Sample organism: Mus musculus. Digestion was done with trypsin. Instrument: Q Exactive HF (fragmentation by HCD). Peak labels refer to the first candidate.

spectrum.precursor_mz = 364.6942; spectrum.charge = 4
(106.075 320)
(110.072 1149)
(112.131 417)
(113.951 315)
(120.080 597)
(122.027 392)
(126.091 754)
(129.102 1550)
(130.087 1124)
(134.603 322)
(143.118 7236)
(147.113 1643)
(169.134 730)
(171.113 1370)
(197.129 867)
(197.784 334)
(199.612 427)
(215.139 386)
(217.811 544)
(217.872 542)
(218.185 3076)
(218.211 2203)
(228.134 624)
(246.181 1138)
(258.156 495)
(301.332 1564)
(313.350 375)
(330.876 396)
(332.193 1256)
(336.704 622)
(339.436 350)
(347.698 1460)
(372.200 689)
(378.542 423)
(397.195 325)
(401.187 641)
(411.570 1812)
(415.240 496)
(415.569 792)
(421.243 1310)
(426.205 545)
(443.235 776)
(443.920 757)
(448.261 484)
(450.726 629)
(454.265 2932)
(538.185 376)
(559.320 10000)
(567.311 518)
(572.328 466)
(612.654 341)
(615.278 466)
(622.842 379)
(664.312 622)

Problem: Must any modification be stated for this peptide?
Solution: The answer is no.

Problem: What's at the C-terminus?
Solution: It is lysine (K).

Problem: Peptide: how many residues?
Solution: 13 residues in total.

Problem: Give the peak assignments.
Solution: 110.072 imm(H), 129.102 y1-H2O, 130.087 y1-NH3, 147.113 y1, 246.181 y2, 258.156 b2, 372.200 b3, 401.187 y7²⁺, 415.240 a4, 426.205 b4-NH3, 443.235 b4, 450.726 y8²⁺, 664.312 y6

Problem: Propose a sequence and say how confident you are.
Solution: RTNALVHSESDVK - 99%

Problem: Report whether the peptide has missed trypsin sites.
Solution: 1 missed, following R1.

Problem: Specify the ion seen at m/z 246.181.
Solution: That's y2 at m/z 246.181, in other words the last 2 residues (VK), charge 1+.

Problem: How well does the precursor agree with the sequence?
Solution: The deviation from the calculated m/z of 364.6942 is 0.0 ppm.

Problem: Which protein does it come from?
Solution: Gamma-aminobutyric acid receptor subunit alpha-4 (Gabra4, Q9D6F4), residues 389 to 401.